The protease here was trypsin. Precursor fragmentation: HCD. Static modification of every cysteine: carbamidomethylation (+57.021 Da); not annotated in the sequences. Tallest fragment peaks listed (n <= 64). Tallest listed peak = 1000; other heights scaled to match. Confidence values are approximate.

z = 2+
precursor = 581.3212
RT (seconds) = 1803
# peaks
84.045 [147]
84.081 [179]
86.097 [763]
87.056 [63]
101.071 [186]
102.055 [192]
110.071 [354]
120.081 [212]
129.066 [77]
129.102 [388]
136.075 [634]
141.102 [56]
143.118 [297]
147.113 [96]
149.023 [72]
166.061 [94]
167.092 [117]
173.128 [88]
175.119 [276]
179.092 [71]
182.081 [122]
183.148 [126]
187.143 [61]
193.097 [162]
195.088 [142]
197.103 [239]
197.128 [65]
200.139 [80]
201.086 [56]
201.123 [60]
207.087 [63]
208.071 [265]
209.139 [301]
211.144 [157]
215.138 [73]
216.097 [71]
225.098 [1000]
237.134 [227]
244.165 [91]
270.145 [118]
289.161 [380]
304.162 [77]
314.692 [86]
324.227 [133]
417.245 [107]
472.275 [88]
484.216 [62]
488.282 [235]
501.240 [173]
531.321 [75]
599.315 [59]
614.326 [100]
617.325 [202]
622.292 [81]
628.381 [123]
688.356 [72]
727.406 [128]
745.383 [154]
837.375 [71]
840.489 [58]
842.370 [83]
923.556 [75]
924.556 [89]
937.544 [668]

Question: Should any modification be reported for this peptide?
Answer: The answer is no.

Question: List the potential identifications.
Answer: SHPLLIPDNR
Conf.: 0.99

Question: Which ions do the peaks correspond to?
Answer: 175.119 y1 +R | 289.161 y2 +N | 501.240 y4 +PD | 614.326 y5 +I | 727.406 y6 +L | 840.489 y7 +L | 937.544 y8 +P | 225.098 b2 +SH | 484.216 y4-NH3 | 207.087 b2-H2O | 197.103 a2 | 324.227 internal PLL | 86.097 imm(L/I) | 87.056 imm(N) | 110.071 imm(H)

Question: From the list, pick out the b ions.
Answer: b2.